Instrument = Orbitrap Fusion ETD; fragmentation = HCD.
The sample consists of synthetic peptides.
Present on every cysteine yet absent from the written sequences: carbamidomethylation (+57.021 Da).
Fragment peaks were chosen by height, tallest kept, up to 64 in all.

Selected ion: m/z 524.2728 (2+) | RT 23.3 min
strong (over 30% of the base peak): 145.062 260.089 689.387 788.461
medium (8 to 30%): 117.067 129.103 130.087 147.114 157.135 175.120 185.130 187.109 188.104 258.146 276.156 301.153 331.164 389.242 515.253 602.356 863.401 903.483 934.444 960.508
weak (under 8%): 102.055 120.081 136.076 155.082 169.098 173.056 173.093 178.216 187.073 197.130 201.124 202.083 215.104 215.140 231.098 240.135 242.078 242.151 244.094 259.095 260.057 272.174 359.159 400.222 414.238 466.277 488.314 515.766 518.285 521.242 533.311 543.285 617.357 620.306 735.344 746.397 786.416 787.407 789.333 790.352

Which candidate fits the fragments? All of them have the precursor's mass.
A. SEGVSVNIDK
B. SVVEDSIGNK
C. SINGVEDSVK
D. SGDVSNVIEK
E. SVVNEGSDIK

SGDVSNVIEK (D).

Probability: 99%
Annotation: y1 +K = 147.114 | y2 +E = 276.156 | y3 +I = 389.242 | y4 +V = 488.314 | y5 +N = 602.356 | y6 +S = 689.387 | y7 +V = 788.461 | y8 +D = 903.483 | y9 +G = 960.508 | b2 +SG = 145.062 | b3 +D = 260.089 | b4 +V = 359.159 | y1-H2O = 129.103 | y1-NH3 = 130.087 | y2-H2O = 258.146 | b3-H2O = 242.078 | a2 = 117.067 | a4 = 331.164 | internal VS-H2O = 169.098 | internal GD = 173.056 | internal VS = 187.109 | internal SN = 202.083 | internal DV = 215.104 | internal VSN = 301.153 | internal VSNV = 400.222 | internal SNVI = 414.238 | imm. E = 102.055